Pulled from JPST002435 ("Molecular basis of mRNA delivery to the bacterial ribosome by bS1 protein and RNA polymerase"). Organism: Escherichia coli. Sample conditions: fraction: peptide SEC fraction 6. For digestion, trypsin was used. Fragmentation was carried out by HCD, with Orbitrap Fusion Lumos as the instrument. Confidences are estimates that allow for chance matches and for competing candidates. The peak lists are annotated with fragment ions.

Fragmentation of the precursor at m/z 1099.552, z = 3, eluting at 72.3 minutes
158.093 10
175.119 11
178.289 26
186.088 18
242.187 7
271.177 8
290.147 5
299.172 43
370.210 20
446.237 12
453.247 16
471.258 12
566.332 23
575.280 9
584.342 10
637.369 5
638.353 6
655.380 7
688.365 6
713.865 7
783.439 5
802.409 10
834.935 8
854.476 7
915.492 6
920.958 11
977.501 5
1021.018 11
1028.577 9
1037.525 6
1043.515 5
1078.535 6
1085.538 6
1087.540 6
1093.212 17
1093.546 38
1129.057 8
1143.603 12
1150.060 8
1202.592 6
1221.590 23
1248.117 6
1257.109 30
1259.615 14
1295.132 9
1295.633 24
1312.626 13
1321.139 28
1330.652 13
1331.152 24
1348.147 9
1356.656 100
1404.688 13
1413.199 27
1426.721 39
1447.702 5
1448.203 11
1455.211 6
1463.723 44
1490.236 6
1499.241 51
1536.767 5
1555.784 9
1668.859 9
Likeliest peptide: unidentified
Observed mass: 3295.634 Da